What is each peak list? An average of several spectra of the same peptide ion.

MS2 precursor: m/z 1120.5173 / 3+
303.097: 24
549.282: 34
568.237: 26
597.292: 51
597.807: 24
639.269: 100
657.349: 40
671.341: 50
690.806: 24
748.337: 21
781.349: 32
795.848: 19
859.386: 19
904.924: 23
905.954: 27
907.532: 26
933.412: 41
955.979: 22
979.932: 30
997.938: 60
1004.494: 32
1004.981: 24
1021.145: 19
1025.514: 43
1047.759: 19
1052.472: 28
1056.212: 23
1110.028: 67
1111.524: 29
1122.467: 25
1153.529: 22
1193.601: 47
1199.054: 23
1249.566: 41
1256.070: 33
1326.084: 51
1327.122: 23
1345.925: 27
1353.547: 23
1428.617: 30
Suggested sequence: [Acetyl]-MEPPAAAAADSSPDPTPQDQFPAPSPSPSASPAK [good]
Modified residues: acetylation on the N-terminus
Calculated mass: 3358.5300 Da
Matched intensity: 36%
Backbone bonds with an ion: 11 of 33
Fragment annotation: b2 at 303.097 | b5 at 568.237 | b6 at 639.269 | y7 at 657.349 | b8 at 781.349 | y18 2+ at 904.924 | y11 at 1025.514 | y21-H2O 2+ at 1052.472 | y22 2+ at 1110.028 | y23 2+ at 1153.529 | y13 at 1193.601 | b14 at 1353.547

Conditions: The biological material was derived from Zea mays. The spectra were recorded with CID fragmentation.